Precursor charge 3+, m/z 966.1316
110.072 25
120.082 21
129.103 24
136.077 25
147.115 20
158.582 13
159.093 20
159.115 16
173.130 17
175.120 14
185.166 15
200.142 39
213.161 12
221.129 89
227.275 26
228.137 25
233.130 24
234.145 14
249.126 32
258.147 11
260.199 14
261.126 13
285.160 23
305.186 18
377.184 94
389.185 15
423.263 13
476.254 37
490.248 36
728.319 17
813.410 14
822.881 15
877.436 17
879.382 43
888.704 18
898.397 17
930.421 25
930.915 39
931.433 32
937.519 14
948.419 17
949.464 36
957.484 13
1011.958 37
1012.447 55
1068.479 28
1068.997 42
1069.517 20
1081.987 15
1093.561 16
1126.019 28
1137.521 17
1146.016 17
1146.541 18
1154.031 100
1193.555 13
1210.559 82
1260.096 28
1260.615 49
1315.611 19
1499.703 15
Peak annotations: [(120.08, "imm. F"), (129.10, "y1-H2O"), (136.08, "imm. Y"), (147.12, "y1"), (221.13, "a2"), (228.14, "internal-GVA"), (234.15, "y2"), (249.13, "b2"), (258.15, "internal-VAS"), (305.19, "y3"), (377.18, "b3"), (476.25, "b4"), (822.88, "y16^2+"), (930.92, "y18^2+"), (1012.45, "y19^2+"), (1068.48, "b19^2+"), (1069.00, "y20^2+"), (1126.02, "y21^2+"), (1146.02, "y22-NH3^2+"), (1260.62, "y24^2+"), (1315.61, "y25-H2O^2+")]
Best hit: TFQVLGNLYSEGDCTYLKCSVNGVASK [strong]
Modified residues: none
Molecular formula: C126H198N32O42S2
Error: -1.8 ppm
Cleavages seen: 12 of 26
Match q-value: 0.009
Source protein: Methylcrotonoyl-CoA carboxylase subunit alpha, mitochondrial (MCCC1, Q96RQ3)
Protein positions: 582-608
Measured neutral mass: 2895.373 Da
Order taken from the database: T1-F2, L5-G6, S10-E11, G12-C19, S20-V24

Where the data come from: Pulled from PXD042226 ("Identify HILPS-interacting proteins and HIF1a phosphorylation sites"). Sample organism: Homo sapiens. The study investigates how the hypoxia-induced long non-coding RNA HILPS promotes cell survival under hypoxia. Proteins bound to biotinylated sense HILPS RNA were compared with an antisense RNA control by pull-down and mass spectrometry. In a separate experiment, in vitro kinase reactions of recombinant GST-HIF1a with active PLK1 (T210D) or kinase-dead PLK1 (K82R) were analysed to map HIF1a phosphorylation sites. Sample conditions: material: RNA pull-down eluate; treatment: bait: biotinylated antisense HILPS RNA (control). The protein sample was treated with trypsin for digestion. Which instrument and fragmentation? Q Exactive and HCD.